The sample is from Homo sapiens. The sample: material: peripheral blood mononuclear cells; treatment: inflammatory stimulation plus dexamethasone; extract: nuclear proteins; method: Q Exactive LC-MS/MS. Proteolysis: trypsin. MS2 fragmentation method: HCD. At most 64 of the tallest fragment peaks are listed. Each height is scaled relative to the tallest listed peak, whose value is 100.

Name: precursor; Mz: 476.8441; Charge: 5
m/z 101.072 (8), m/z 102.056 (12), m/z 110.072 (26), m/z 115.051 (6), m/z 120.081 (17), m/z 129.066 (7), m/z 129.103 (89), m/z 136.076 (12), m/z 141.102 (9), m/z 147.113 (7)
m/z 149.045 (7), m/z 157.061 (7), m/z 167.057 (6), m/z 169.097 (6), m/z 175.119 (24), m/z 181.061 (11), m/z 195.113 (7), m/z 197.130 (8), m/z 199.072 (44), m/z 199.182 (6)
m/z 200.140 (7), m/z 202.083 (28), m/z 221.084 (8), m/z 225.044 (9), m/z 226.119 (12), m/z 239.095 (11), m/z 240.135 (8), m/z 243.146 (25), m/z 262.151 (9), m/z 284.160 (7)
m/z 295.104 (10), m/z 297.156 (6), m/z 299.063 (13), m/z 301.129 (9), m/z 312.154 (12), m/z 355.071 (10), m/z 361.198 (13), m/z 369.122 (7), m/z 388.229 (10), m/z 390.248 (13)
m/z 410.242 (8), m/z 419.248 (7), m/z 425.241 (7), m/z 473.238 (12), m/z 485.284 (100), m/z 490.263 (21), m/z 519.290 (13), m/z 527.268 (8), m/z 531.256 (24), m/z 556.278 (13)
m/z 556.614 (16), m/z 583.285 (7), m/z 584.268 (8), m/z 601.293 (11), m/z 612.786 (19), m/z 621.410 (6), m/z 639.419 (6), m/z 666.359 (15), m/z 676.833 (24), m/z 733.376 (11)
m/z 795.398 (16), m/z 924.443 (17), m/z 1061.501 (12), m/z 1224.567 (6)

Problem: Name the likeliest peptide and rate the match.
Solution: KTQDQISNIKYHEEFEKSR
Probability correct: 99%

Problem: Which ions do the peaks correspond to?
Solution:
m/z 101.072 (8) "imm Q", m/z 102.056 (12) "imm E", m/z 110.072 (26) "imm H", m/z 115.051 (6) "?", m/z 120.081 (17) "imm F", m/z 129.066 (7) "?", m/z 129.103 (89) "?", m/z 136.076 (12) "imm Y", m/z 141.102 (9) "?", m/z 147.113 (7) "?"
m/z 149.045 (7) "?", m/z 157.061 (7) "?", m/z 167.057 (6) "?", m/z 169.097 (6) "?", m/z 175.119 (24) "y1", m/z 181.061 (11) "?", m/z 195.113 (7) "?", m/z 197.130 (8) "?", m/z 199.072 (44) "?", m/z 199.182 (6) "?"
m/z 200.140 (7) "?", m/z 202.083 (28) "?", m/z 221.084 (8) "?", m/z 225.044 (9) "?", m/z 226.119 (12) "?", m/z 239.095 (11) "?", m/z 240.135 (8) "?", m/z 243.146 (25) "?", m/z 262.151 (9) "y2", m/z 284.160 (7) "?"
m/z 295.104 (10) "?", m/z 297.156 (6) "?", m/z 299.063 (13) "?", m/z 301.129 (9) "?", m/z 312.154 (12) "?", m/z 355.071 (10) "?", m/z 361.198 (13) "?", m/z 369.122 (7) "?", m/z 388.229 (10) "?", m/z 390.248 (13) "y3"
m/z 410.242 (8) "?", m/z 419.248 (7) "?", m/z 425.241 (7) "?", m/z 473.238 (12) "b4", m/z 485.284 (100) "?", m/z 490.263 (21) "?", m/z 519.290 (13) "y4", m/z 527.268 (8) "y12+++", m/z 531.256 (24) "y8++", m/z 556.278 (13) "y13+++"
m/z 556.614 (16) "y13+++ isotope", m/z 583.285 (7) "b5-H2O", m/z 584.268 (8) "b5-NH3", m/z 601.293 (11) "b5", m/z 612.786 (19) "y9++", m/z 621.410 (6) "?", m/z 639.419 (6) "?", m/z 666.359 (15) "y5", m/z 676.833 (24) "y10++", m/z 733.376 (11) "y11++"
m/z 795.398 (16) "y6", m/z 924.443 (17) "y7", m/z 1061.501 (12) "y8", m/z 1224.567 (6) "y9"

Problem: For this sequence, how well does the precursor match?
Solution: The computed m/z is 476.8437; the error is therefore +0.9 ppm.

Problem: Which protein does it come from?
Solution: LIM and SH3 domain protein 1 (LASP1, Q14847), residues 112 to 130.

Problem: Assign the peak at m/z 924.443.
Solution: m/z 924.443: y7, the last 7 residues (EEFEKSR), charge 1+.

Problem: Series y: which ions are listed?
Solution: y1, y2, y3, y4, y5, y6, y7, y8, y9, y10, y11, y12 and y13.